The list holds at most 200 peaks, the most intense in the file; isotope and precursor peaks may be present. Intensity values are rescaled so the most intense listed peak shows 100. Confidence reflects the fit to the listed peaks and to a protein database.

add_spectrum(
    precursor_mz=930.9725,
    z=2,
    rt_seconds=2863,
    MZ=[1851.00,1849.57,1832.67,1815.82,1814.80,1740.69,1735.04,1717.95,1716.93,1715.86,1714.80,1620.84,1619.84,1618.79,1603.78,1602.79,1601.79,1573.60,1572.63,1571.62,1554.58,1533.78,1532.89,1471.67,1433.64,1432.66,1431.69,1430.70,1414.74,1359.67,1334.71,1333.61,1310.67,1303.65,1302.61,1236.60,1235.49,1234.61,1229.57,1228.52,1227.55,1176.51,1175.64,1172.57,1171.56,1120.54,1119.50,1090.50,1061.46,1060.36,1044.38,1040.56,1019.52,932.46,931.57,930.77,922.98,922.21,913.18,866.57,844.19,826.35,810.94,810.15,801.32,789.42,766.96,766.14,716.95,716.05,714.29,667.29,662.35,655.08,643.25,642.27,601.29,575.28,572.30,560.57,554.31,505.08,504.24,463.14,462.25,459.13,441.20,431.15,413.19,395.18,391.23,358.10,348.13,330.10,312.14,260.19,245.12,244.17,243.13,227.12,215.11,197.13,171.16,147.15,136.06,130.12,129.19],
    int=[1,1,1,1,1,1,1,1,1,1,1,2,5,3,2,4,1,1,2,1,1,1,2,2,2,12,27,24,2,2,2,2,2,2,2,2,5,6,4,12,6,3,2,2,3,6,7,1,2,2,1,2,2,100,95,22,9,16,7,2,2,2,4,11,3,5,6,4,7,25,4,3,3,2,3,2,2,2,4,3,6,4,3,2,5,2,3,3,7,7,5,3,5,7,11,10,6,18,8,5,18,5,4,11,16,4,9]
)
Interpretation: EISTPVDTNDRELMLK - confident
PTMs: none
Molecular formula: C78H133N21O29S
Theoretical neutral mass: 1859.9299 Da
Explained intensity: 37%
Backbone bonds with an ion: 13 of 15
Neutral mass: 1859.930 Da
Assignments:
147.15 y1
260.19 y2
391.23 y3
504.24 y4
789.42 y6
1119.50 y9
560.57 y9^2
1234.61 y10
1333.61 y11
667.29 y11^2
1430.70 y12
716.05 y12^2
1618.79 y14
810.15 y14^2
866.57 y15^2
243.13 b2
330.10 b3
431.15 b4
1228.52 b11
129.19 y1-18
312.14 b3-18
413.19 b4-18
826.35 b8-17
215.11 a2
714.29 a7
1044.38 a10
922.21 precursor-18^2
1120.54 y9 iso1
1229.57 b11 iso1
1235.49 y10 iso1
1334.71 y11 iso1
1431.69 y12 iso1

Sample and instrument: The sample was obtained from Xenopus laevis. Digestion protease: trypsin. Peptides were fragmented with HCD and the spectra were recorded on Orbitrap Fusion. Low-resolution MS/MS; allow 0.5 m/z on fragment masses.